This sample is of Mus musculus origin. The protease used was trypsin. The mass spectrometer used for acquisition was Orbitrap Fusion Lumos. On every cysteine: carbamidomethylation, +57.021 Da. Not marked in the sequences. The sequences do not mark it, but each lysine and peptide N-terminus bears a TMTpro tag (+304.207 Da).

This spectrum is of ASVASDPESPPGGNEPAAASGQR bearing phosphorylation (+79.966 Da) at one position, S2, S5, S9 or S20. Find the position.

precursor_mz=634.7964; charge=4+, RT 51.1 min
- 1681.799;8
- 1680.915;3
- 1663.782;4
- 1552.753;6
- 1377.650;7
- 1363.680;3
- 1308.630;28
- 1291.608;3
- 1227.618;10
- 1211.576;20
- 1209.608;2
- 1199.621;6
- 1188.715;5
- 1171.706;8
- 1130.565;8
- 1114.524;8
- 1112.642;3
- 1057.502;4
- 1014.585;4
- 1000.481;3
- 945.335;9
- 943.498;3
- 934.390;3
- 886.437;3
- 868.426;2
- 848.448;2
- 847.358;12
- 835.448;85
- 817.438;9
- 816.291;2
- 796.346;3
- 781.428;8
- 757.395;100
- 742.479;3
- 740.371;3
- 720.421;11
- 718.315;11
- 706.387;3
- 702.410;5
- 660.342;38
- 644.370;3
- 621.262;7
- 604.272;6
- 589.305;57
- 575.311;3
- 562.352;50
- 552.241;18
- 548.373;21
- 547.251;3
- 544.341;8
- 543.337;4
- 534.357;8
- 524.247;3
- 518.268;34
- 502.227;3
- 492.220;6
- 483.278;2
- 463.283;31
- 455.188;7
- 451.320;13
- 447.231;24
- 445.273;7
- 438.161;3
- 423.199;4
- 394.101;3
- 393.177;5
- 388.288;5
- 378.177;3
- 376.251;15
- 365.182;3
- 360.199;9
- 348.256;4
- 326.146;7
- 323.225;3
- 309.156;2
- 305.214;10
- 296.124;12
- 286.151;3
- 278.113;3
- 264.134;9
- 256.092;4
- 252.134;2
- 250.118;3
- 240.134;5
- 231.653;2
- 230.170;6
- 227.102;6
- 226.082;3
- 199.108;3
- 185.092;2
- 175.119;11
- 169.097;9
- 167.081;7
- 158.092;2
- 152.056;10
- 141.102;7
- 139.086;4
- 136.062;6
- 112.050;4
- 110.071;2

b5 at 720.421 and b6 at 835.448 can be matched with the modification on S9, but not with it on S5. Judged by b2 at 463.283, b3 at 562.352 and b6 at 835.448, the fit is to S9 and not to S2. ion(s): y6 at 589.305, y7 at 660.342 and y8 at 757.395 | fits: S9 | does not fit: S20. The modification is assigned to S9: ASVASDPES[Phospho]PPGGNEPAAASGQR.

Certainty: 0.99
Annotation:
| m/z | ion |
|---|---|
| 175.119 | y1 |
| 360.199 | y3 |
| 447.231 | y4 |
| 518.268 | y5 |
| 589.305 | y6 |
| 660.342 | y7 |
| 757.395 | y8 |
| 886.437 | y9 |
| 1000.481 | y10 |
| 1057.502 | y11 |
| 1114.524 | y12 |
| 1211.576 | y13 |
| 1308.630 | y14 |
| 376.251 | b1 |
| 463.283 | b2 |
| 562.352 | b3 |
| 720.421 | b5 |
| 835.448 | b6 |
| 158.092 | y1-NH3 |
| 286.151 | y2-NH3 |
| 740.371 | y8-NH3 |
| 868.426 | y9-H2O |
| 1291.608 | y14-NH3 |
| 1377.650 | y15-H3PO4 |
| 445.273 | b2-H2O |
| 544.341 | b3-H2O |
| 702.410 | b5-H2O |
| 817.438 | b6-H2O |
| 1130.565 | b9-H3PO4 |
| 1227.618 | b10-H3PO4 |
| 1552.753 | b14-H3PO4 |
| 1681.799 | b15-H3PO4 |
| 348.256 | a1 |
| 534.357 | a3 |
| 141.102 | internal PA-CO |
| 169.097 | internal PA |
| 199.108 | internal PE-CO |
| 227.102 | internal PE |
| 240.134 | internal PAA |
| 252.134 | internal PPG |
| 309.156 | internal PPGG |
| 326.146 | internal PGGN |
| 394.101 | internal PES[Phospho] |
| 423.199 | internal PPGGN |
| 455.188 | internal PGGNE |
| 552.241 | internal PPGGNE |
| 305.214 | tag ion |